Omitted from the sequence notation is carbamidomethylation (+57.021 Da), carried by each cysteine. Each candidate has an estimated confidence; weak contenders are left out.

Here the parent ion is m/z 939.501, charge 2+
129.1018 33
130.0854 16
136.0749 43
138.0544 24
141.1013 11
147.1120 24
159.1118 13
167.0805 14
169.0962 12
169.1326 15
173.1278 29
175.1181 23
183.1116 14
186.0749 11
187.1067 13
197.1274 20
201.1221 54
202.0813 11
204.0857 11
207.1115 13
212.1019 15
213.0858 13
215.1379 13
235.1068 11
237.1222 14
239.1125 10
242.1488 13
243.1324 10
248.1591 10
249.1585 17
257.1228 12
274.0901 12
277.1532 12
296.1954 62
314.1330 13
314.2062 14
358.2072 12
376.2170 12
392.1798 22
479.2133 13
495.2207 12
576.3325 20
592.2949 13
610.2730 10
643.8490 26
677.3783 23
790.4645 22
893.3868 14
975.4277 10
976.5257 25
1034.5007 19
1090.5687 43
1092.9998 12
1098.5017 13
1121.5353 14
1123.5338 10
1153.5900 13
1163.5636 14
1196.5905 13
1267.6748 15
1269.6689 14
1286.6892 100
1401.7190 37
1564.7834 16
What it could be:
- LSLYDPVNGELTSLQTK (probable)
Calculated mass: 1876.9782 Da | Share of listed intensity explained: 66% | Bond coverage: 12 of 16 | From protein: E3 ubiquitin-protein ligase (NEDD4, A0A671YKQ8) | Position in protein: 46-62 | Taxon: Sparus aurata | Order not shown by the fragments: L1-S2, P6-V7, G9-E10, S13-L14
Labelled peaks: 129.1018 -> y_1-H2O | 130.0854 -> y_1-NH3 | 136.0749 -> immonium Y | 147.1120 -> y_1 | 169.1326 -> PV-CO internal | 173.1278 -> a_2 | 183.1116 -> b_2-H2O | 197.1274 -> PV internal | 201.1221 -> b_2 | 213.0858 -> DP internal | 215.1379 -> LT internal | 242.1488 -> LQ internal | 243.1324 -> EL internal | 248.1591 -> y_2 | 249.1585 -> LY-CO internal | 277.1532 -> LY internal | 296.1954 -> b_3-H2O | 314.2062 -> b_3 | 358.2072 -> y_3-H2O | 376.2170 -> y_3 | 392.1798 -> LYD internal | 479.2133 -> SLYD internal | 576.3325 -> y_5 | 592.2949 -> b_5 | 643.8490 -> y_12++ | 677.3783 -> y_6 | 790.4645 -> y_7 | 976.5257 -> y_9 | 1090.5687 -> y_10 | 1269.6689 -> y_12-NH3 | 1286.6892 -> y_12 | 1401.7190 -> y_13 | 1564.7834 -> y_14

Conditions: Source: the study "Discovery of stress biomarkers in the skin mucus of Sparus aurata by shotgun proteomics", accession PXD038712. Organism: Sparus aurata. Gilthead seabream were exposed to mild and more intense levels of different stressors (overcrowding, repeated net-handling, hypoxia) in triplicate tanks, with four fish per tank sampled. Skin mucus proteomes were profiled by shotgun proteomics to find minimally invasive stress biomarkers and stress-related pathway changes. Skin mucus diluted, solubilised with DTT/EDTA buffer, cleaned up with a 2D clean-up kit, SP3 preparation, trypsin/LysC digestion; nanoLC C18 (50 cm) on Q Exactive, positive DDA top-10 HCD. Peptides were generated by digestion with trypsin. Acquisition instrument: Q Exactive.